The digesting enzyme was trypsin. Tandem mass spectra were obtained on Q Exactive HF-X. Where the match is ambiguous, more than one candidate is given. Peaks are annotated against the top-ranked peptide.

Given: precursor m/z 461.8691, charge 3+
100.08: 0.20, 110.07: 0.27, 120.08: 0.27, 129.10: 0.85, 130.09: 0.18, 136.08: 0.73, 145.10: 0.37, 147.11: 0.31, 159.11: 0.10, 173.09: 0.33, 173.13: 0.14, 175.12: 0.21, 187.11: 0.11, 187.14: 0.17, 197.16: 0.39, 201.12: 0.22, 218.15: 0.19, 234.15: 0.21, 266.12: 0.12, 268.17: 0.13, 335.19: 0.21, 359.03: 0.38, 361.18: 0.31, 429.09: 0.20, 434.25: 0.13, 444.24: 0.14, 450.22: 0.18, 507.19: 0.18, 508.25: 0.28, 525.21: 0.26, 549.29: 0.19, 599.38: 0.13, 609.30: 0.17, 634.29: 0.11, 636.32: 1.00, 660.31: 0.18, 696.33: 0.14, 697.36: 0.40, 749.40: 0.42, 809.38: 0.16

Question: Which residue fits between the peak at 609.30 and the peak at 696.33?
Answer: Observed difference: 87.03. Matching residue: serine (S). Residue mass: 87.03.

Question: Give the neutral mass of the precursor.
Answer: Neutral mass = 3 × (m/z − 1.00728) = 1382.585 Da.

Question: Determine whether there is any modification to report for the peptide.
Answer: No, there is none to report.

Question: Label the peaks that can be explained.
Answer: 110.07 (imm. H), 120.08 (imm. F), 136.08 (imm. Y), 175.12 (y1), 266.12 (b2), 361.18 (y3), 507.19 (b5-H2O), 508.25 (y4), 525.21 (b5), 609.30 (y5), 696.33 (y6)

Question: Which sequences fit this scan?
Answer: {"HQDGSYSTFGER": "very strong"}

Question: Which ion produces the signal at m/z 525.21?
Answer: Ion b5 is the peak at m/z 525.21: the first 5 residues (HQDGS), charge 1+.

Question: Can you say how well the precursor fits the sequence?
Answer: Compared with the calculated m/z (461.8690), the error amounts to +0.3 ppm.